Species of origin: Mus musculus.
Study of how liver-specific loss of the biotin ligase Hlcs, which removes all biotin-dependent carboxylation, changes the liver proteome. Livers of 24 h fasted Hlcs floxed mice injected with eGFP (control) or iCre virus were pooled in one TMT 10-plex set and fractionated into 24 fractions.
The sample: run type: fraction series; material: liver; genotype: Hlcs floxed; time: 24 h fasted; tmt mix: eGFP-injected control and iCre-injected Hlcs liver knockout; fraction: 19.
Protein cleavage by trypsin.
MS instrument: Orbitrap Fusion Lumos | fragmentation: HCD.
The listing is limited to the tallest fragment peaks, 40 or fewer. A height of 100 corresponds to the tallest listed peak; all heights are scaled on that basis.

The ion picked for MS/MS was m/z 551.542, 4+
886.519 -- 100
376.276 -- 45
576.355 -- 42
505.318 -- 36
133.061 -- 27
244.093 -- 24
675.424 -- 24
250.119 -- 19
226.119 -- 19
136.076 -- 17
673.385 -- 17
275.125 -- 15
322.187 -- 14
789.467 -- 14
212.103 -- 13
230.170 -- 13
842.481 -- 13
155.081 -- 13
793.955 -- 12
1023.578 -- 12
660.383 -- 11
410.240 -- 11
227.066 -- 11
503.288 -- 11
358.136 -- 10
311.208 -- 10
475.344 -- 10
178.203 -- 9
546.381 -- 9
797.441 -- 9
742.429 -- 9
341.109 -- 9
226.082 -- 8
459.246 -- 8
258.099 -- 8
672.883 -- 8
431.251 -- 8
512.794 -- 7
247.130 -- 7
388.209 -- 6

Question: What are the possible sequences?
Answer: DQNYPGAIAIHHPNVAEK(tmt), probability 99%

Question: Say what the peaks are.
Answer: 376.276 [y1]; 505.318 [y2]; 576.355 [y3]; 675.424 [y4]; 789.467 [y5]; 886.519 [y6]; 1023.578 [y7]; 672.883 [y10²⁺]; 244.093 [b2]; 358.136 [b3]; 503.288 [y7-H2O²⁺]; 226.082 [b2-H2O]; 227.066 [b2-NH3]; 341.109 [b3-NH3]; 155.081 [int PG]; 212.103 [int PN]; 226.119 [int PGA]; 247.130 [int HH-CO]; 275.125 [int HH]; 322.187 [int AIH]; 388.209 [int IHH]; 410.240 [int PGAIA]; 459.246 [int AIHH]; 136.076 [imm(Y)]; 230.170 [intact tag]

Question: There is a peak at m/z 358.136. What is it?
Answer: At m/z 358.136 the ion is b3, which denotes the first 3 residues (DQN), charge 1+.

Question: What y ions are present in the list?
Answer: y1, y2, y3, y4, y5, y6, y7 and y10.

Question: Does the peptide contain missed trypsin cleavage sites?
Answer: None present.

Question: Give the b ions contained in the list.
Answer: b2 and b3.